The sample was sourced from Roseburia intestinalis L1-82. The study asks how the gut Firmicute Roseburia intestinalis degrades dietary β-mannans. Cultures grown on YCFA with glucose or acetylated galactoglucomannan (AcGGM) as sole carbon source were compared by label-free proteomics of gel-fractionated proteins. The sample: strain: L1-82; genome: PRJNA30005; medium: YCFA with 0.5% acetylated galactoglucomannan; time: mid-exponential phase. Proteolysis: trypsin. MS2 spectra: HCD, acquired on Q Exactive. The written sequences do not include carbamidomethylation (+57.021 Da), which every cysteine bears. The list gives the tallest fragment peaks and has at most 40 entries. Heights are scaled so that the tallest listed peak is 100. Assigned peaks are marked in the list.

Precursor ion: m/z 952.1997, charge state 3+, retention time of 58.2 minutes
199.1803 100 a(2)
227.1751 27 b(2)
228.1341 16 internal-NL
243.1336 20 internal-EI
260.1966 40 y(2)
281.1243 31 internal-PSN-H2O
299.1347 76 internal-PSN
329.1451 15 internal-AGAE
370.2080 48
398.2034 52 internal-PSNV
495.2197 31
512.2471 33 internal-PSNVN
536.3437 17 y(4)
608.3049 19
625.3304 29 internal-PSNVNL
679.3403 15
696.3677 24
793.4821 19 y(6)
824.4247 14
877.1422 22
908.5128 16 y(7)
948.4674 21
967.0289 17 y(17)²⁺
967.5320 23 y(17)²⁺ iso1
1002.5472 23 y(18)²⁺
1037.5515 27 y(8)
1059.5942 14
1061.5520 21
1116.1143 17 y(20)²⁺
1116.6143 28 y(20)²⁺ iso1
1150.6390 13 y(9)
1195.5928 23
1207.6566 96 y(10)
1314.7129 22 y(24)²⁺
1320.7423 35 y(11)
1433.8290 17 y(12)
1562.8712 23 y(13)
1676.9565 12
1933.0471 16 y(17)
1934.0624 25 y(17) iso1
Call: IIPSNVNLAGAEIELLGIEDKEYILK [0.99]
Chemical formula: C130H216N30O41 | Precursor mass error: +1.2 ppm | Backbone bonds with an ion: 14 of 25 | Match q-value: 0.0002